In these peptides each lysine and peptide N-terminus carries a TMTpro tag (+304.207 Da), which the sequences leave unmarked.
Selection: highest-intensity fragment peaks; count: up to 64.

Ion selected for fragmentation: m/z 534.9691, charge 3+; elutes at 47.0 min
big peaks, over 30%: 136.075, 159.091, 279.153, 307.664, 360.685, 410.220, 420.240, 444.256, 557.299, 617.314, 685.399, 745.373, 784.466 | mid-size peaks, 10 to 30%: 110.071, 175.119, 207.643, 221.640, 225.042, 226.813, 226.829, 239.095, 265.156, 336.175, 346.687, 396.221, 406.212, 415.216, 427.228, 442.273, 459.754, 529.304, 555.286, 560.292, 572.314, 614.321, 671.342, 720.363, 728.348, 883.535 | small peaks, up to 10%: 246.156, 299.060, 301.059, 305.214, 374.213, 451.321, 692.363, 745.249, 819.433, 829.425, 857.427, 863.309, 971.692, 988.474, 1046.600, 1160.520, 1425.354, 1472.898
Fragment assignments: 175.119 [y1 +R], 246.156 [y2 +A], 444.256 [y4 +PT], 572.314 [y5 +Q], 685.399 [y6 +I], 784.466 [y7 +V], 883.535 [y8 +V], 442.273 [y8++], 1046.600 [y9 +Y], 420.240 [b1 +D], 557.299 [b2 +H], 279.153 [b2++], 720.363 [b3 +Y], 360.685 [b3++], 819.433 [b4 +V], 410.220 [b4++], 459.754 [b5++ +V], 427.228 [y4-NH3], 555.286 [y5-NH3], 692.363 [a3], 110.071 [immonium H], 136.075 [immonium Y], 305.214 [cleaved tag]
Peptide call: DHYVVIQPTAR
Estimated confidence: very high, 99%
Alternatives: none
Calculated monoisotopic mass: 1601.8850 Da | Mass error: +0.3 ppm | Matched intensity: 55% | Precursor neutral mass: 1601.885 Da
Likely interfering peptide: HGDGWQGWQAR/3 at m/z 534.60, with 374.213 [y3], 560.292 [y4], 614.321 [b3], 617.314 [y5], 671.342 [b4], 745.373 [y6], 857.427 [b5], 988.474 [y8], 1160.520 [y10]

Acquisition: Protein cleavage by trypsin. The mass spectrometer was Orbitrap Fusion Lumos.